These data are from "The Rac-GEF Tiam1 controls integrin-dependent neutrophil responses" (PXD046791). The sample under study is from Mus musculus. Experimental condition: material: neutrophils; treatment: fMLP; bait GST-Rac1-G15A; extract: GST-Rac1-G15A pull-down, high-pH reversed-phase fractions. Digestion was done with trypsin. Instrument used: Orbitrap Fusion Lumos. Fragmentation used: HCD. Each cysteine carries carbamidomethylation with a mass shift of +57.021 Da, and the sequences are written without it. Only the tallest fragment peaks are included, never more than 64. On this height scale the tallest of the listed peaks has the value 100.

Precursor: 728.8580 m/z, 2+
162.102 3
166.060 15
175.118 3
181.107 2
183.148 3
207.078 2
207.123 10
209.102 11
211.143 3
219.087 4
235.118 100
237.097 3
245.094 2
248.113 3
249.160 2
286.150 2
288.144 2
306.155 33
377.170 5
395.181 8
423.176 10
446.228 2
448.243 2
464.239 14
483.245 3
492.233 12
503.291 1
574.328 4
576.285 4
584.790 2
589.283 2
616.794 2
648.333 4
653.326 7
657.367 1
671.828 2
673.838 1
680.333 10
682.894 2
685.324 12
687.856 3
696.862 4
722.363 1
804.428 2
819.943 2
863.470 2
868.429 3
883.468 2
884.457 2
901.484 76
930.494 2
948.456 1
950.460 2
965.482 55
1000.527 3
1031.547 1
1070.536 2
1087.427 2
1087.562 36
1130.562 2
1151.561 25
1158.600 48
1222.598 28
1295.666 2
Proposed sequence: PHAWPFM[Oxidation]ASLQR (confidence 99%)
Modified residues: oxidation on M7
Formula: C67H97N19O16S
Theoretical neutral mass: 1455.7081 Da
Mass error: -4.6 ppm
Bonds covered: 8 of 11
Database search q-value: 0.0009
Neutral mass: 1455.701 Da
Peaks accounted for: y1 = 175.118; y4 = 503.291; y5 = 574.328; y7 = 868.429; y8 = 965.482; y8++ = 483.245; y9 = 1151.561; y9++ = 576.285; y10 = 1222.598; y11++ = 680.333; b2 = 235.118; b3 = 306.155; b4 = 492.233; b5 = 589.283; y2-NH3 = 286.150; y6-CH4SO = 657.367; y7-CH4SO = 804.428; y8-CH4SO = 901.484; y8-NH3 = 948.456; y9-CH4SO = 1087.562; y10-CH4SO = 1158.600; y11-CH4SO = 1295.666; y11-CH4SO++ = 648.333; b3-H2O = 288.144; a2 = 207.123; a4 = 464.239; precursor-CH4SO++ = 696.862; internal HA-CO = 181.107; internal HA = 209.102; internal HAW = 395.181